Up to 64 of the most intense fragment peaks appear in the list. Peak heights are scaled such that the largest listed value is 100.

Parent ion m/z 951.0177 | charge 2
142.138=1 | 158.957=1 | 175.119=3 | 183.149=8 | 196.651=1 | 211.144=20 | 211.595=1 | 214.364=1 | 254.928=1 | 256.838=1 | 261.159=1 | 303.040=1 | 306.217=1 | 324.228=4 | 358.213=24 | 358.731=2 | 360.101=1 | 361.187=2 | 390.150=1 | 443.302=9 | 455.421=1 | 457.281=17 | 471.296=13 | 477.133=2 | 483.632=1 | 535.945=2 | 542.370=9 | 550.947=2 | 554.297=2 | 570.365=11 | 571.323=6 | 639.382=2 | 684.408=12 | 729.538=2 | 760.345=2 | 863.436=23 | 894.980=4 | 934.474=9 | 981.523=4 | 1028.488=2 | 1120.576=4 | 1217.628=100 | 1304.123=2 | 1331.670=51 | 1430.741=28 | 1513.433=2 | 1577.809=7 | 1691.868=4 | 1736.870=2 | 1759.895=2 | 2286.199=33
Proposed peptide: IPIFVNPSVAPYSVQNR (confidence 99%)
Modified residues: none
Formula: C88H137N23O24
Mass error: +0.1 ppm
Explained intensity: 81%
Bonds covered: 9 of 16
Protein: Nuclear RNA export factor 7 (Nxf7, Q80SZ6)
Position in protein: 190-206
Order not fixed by the main ion series: I1-P2, S8-V9, P11-N16
Fragment annotation:
y1	175.119
a2	183.149
b2	211.144
internal IF	261.159
b3-H2O	306.217
b3	324.228
internal PIF	358.213
internal FVN	361.187
a4	443.302
internal PIFV	457.281
b4	471.296
a5	542.370
b5	570.365
internal PIFVN	571.323
b6	684.408
y7	863.436
y8	934.474
y10	1120.576
y11	1217.628
y12	1331.670
y13	1430.741
y14	1577.809

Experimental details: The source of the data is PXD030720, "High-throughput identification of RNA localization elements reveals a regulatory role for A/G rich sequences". In terms of species, the sample is from Mus musculus. Conditions of this sample: material: RNA pull-down eluate from differentiated neuronal cell lysate; extract: desthiobiotinylated RNA affinity purification. Proteolysis was carried out with trypsin. Acquired on Q Exactive HF. Note that fragments of known charge are reported as if singly charged.